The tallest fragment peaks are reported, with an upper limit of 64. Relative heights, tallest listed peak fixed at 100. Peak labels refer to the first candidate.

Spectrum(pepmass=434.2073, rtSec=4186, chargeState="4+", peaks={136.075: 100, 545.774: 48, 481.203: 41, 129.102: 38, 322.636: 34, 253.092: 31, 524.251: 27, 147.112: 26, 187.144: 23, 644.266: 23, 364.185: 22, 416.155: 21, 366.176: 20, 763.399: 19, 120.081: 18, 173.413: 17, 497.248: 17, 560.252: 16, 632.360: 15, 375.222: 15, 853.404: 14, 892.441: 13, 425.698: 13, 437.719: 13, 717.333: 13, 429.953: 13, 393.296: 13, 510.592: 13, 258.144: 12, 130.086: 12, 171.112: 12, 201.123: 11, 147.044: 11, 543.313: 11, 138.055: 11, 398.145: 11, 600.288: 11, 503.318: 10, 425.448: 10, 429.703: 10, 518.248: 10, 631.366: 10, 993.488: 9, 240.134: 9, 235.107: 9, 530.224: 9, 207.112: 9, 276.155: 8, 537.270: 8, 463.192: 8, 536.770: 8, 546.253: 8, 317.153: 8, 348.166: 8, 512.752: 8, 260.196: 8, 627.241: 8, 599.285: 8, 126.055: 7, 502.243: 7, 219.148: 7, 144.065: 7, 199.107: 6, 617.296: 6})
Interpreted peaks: y1 (147.112) | y2 (276.155) | y3 (375.222) | y4 (503.318) | y5 (632.360) | y6 (763.399) | y7 (892.441) | y8 (993.488) | y8++ (497.248) | y9++ (545.774) | y9+++ (364.185) | y13+++ (524.251) | b3 (416.155) | b5 (644.266) | b5++ (322.636) | y1-H2O (129.102) | y1-NH3 (130.086) | y2-H2O (258.144) | y7-H2O++ (437.719) | y9-H2O++ (536.770) | b3-H2O (398.145) | precursor-H2O++++ (429.703) | precursor-NH3++++ (429.953) | int. PT-CO (171.112) | int. PT (199.107) | int. DH (253.092) | int. DHL (366.176) | int. DHLD (481.203) | imm Y (136.075) | y9-H2O++ 13C (537.270)
Top candidate: YDHLDPTEMEKVEK (0.99)
Modifications: none | Elemental formula: C75H116N18O27S | Calculated monoisotopic mass: 1732.7978 Da | Bonds covered: 11 of 13 | Organism: Homo sapiens

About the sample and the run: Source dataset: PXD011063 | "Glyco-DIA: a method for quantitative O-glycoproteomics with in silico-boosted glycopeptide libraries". This one is from Homo sapiens. The sample: material: cells; extract: tryptic digest, VVA lectin enrichment (Tn glycopeptides). Proteolysis: trypsin. Note that the data were acquired on Orbitrap Fusion with HCD fragmentation.